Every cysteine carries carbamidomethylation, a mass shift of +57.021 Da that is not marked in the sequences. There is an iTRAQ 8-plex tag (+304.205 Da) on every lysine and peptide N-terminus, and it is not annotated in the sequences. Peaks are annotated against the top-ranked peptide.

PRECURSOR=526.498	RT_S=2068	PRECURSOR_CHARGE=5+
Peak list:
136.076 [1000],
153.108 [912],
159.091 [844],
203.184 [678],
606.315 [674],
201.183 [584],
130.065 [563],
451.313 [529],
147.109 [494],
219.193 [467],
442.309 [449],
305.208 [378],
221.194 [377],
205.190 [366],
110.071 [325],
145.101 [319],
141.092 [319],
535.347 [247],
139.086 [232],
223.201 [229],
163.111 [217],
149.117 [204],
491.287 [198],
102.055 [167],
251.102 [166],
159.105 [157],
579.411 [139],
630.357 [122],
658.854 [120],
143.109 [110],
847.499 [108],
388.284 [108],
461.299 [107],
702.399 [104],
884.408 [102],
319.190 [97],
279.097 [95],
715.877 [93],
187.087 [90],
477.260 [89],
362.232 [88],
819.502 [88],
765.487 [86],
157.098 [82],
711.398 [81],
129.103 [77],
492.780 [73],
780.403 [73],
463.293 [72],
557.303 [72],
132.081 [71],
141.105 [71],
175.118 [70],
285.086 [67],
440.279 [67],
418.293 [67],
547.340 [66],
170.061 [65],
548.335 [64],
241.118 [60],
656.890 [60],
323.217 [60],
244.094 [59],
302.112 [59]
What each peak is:
102.055 immonium E
136.076 immonium Y
159.091 immonium W
305.208 cleaved tag
442.309 y2++
451.313 y1
463.293 a1
491.287 b1
535.347 y3++
606.315 b2
656.890 y5++
658.854 b5++
715.877 b6++
780.403 b7++
884.408 b4
Best hit: WDYDKNEWKK
Confidence in the match: 99%
PTMs: only the fixed ones
Molecular formula: C94[13C]28H186N28[15N]4O31
Monoisotopic mass: 2627.4783 Da
Matched intensity: 35%
Bonds covered: 8 of 9

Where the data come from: Source species: Capra hircus. Conditions of this sample: strain: Anhui white goat; material: ovary; itraq mix: prepubertal and pubertal ovaries. The peptides result from digestion with trypsin. Mass spectrometer used: Q Exactive HF.